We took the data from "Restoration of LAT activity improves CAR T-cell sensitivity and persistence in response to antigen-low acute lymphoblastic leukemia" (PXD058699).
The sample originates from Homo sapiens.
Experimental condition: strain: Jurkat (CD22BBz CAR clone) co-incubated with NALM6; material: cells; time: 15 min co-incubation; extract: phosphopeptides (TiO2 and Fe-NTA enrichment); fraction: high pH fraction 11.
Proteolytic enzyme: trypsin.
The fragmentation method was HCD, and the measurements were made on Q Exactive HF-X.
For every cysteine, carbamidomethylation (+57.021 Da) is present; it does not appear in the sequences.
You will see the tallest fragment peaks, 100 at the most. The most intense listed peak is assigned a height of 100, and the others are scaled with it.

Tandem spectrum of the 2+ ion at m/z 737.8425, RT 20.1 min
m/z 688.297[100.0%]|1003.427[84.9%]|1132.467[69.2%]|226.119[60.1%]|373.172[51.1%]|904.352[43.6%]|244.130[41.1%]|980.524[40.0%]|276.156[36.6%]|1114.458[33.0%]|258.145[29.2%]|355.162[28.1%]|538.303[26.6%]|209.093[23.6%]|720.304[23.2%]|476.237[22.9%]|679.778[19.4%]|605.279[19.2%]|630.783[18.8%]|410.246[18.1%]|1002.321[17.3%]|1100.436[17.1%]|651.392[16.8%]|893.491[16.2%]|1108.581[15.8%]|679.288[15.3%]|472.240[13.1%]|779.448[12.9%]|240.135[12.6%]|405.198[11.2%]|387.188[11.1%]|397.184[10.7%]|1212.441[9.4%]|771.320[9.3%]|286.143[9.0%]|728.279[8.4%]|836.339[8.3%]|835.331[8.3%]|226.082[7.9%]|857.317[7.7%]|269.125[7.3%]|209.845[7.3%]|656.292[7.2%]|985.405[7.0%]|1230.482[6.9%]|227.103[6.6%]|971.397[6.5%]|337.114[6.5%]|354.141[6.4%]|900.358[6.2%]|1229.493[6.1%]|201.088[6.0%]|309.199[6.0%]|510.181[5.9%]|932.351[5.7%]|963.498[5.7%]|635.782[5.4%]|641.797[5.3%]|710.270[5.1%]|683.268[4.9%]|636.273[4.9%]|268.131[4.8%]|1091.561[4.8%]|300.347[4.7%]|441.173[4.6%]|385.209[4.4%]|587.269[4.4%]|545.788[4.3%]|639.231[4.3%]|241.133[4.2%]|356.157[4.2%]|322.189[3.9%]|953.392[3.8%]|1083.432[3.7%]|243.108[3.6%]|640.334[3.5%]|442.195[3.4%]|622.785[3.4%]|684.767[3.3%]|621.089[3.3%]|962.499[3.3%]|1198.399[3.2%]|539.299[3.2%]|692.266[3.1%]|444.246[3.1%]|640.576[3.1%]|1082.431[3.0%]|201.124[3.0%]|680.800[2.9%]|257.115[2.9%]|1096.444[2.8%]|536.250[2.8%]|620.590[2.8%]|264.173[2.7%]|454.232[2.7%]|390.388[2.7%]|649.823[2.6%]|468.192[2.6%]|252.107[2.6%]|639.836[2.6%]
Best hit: AS(+79.97)QQSNQIQTQR(+6.02) (probable, 90%)
Modifications: phosphorylation on S2 and a heavy SILAC label on R12 | Calculated monoisotopic mass: 1473.6669 Da | Precursor error: +2.4 ppm | Bonds covered: 8 of 11 | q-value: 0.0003 | Source protein: CTD small phosphatase-like protein 2 (CTDSPL2, Q05D32) | Taxon: Homo sapiens | Observed mass: 1473.670 Da
Ions assigned: 269.125 = b3-H3PO4, 309.199 = y2, 397.184 = b4-H3PO4, 410.246 = y3, 538.303 = y4, 545.788 = y9-H2O^2, 651.392 = y5, 779.448 = y6, 893.491 = y7, 963.498 = y8-NH3, 980.524 = y8, 1091.561 = y9-NH3, 1108.581 = y9